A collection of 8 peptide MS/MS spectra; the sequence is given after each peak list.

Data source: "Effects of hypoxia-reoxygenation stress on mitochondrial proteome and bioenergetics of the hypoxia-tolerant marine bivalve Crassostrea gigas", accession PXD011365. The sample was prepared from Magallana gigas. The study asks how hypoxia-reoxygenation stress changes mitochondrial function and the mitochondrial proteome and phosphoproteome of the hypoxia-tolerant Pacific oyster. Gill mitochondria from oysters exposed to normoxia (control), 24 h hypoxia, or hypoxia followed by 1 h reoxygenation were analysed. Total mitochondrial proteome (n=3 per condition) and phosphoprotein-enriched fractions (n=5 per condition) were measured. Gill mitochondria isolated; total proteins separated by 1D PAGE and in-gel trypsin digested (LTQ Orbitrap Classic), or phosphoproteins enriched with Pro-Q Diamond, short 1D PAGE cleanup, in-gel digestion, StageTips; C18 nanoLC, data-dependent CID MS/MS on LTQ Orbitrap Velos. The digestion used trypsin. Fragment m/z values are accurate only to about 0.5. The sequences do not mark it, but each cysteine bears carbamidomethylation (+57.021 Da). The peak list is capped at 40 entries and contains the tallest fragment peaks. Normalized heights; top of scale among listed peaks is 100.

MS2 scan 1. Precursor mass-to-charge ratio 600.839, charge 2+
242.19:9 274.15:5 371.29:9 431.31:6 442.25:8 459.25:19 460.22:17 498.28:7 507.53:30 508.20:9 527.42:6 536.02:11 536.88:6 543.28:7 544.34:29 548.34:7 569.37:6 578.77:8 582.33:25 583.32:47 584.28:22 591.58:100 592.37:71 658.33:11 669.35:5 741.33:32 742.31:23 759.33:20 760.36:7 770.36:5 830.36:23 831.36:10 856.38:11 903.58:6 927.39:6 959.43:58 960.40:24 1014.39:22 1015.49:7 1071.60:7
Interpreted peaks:
y3: 431.31
y4: 544.34
y5: 658.33
y6: 759.33
y7: 830.36
y8: 959.43
b2: 242.19
b3: 371.29
b4: 442.25
b5: 543.28
b7: 770.36
y4-NH3: 527.42
prec-H2O²⁺: 591.58
y6+i: 760.36
y7+i: 831.36
y8+i: 960.40
Top candidate: LKEATNLQQR
Match confidence: very strong

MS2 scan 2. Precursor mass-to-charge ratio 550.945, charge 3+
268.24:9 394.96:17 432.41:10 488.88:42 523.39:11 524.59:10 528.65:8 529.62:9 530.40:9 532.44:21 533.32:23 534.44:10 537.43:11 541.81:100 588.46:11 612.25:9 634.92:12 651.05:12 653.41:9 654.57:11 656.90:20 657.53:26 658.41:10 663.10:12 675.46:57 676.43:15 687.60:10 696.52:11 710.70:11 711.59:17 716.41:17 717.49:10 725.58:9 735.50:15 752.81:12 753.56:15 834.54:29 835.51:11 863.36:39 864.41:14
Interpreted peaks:
y5: 588.46
y6: 675.46
y7²⁺: 394.96
b6: 716.41
b7: 863.36
b7²⁺: 432.41
b8²⁺: 488.88
b9²⁺: 532.44
b12²⁺: 696.52
y6-H2O: 657.53
b12-H2O²⁺: 687.60
y6-H2O+i: 658.41
y6+i: 676.43
b6+i: 717.49
b7+i: 864.41
Top candidate: AEQEEEFISNTLLK
Match confidence: strong

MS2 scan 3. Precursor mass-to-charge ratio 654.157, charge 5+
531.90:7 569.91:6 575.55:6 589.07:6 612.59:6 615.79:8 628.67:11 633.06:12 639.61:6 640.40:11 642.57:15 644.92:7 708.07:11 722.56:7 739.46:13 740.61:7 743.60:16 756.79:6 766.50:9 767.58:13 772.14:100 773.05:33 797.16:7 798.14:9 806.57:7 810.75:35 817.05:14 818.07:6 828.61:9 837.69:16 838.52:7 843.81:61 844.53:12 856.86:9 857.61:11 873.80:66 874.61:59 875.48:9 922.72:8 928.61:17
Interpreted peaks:
y13²⁺: 708.07
y14²⁺: 743.60
y16²⁺: 828.61
y17²⁺: 856.86
y18²⁺: 922.72
y24³⁺: 810.75
y25³⁺: 843.81
b6: 640.40
b7: 739.46
y15²⁺ or y23³⁺: 772.14
b7+i: 740.61
Top candidate: LIADNLVVDGATLQMGIGAIPDAVLSQLGHHK
Match confidence: strong

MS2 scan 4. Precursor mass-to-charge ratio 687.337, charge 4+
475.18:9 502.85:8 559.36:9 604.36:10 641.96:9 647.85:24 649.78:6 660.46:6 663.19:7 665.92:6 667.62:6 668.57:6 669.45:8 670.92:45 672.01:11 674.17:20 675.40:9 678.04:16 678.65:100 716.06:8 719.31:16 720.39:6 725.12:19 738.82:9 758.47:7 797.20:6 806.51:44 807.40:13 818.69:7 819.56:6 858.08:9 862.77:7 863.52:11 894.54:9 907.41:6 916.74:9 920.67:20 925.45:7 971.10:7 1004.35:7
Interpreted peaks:
y4: 475.18
y5: 604.36
y6: 719.31
y8: 907.41
y11²⁺: 649.78
b12²⁺: 668.57
b13²⁺: 725.12
b16²⁺: 920.67
b17²⁺: 971.10
b17³⁺: 647.85
y9-H2O: 1004.35
y7 or b14²⁺: 806.51
y6+i: 720.39
Top candidate: EAAKDFKGEVLFIYLDTSDEDNAR
Match confidence: strong

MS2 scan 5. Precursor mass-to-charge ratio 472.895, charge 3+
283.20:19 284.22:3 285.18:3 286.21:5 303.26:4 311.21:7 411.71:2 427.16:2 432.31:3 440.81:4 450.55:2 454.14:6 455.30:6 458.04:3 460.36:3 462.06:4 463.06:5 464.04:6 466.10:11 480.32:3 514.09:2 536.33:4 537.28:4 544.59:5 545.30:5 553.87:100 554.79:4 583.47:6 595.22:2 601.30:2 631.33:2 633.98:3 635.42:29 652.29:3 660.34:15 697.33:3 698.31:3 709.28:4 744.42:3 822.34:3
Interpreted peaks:
y2: 303.26
y3: 466.10
y5: 652.29
y6: 709.28
y7: 822.34
y7²⁺: 411.71
y8²⁺: 480.32
y9²⁺: 553.87
y10²⁺: 635.42
b2: 311.21
b4: 595.22
b7²⁺: 440.81
a2: 283.20
Top candidate: FYFHLGDAYQR
Match confidence: very strong

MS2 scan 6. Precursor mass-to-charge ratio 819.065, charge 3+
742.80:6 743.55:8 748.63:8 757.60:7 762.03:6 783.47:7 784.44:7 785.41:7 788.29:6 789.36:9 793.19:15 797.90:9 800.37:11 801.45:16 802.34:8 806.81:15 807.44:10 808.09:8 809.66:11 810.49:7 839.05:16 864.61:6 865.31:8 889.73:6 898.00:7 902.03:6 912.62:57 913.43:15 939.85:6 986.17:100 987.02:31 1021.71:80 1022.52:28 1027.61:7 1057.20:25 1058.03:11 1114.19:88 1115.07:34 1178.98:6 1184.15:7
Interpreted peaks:
y13²⁺: 839.05
y14²⁺: 912.62
y15²⁺: 986.17
y16²⁺: 1021.71
y17²⁺: 1057.20
y18²⁺: 1114.19
Top candidate: VENAAFFNEESFLKYDQLYK
Match confidence: strong

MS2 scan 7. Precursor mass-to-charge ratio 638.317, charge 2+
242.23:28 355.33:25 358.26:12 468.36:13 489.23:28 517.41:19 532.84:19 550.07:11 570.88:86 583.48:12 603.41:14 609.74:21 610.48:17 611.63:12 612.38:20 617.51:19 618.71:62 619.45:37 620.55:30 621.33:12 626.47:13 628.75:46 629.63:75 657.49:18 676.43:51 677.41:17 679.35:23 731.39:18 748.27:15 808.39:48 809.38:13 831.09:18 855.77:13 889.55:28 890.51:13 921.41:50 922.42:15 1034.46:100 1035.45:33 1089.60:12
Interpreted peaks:
y5: 679.35
y6: 808.39
y7: 921.41
y8: 1034.46
b2: 242.23
b3: 355.33
b4: 468.36
prec-H2O²⁺: 629.63
y6+i: 809.38
y7+i: 922.42
y8+i: 1035.45
Top candidate: IQLLEEDMER
Match confidence: very strong

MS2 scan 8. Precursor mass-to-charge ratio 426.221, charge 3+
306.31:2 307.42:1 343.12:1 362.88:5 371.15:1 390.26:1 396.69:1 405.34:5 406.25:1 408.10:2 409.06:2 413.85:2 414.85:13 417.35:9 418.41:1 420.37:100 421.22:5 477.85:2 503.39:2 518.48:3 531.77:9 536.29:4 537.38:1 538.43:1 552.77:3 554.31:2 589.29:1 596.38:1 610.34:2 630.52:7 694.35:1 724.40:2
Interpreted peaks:
y3: 405.34
y4: 536.29
b6-NH3: 724.40
prec-H2O³⁺: 420.37
y3+i: 406.25
y4+i: 537.38
Top candidate: QLKDQQMVMR
Match confidence: very strong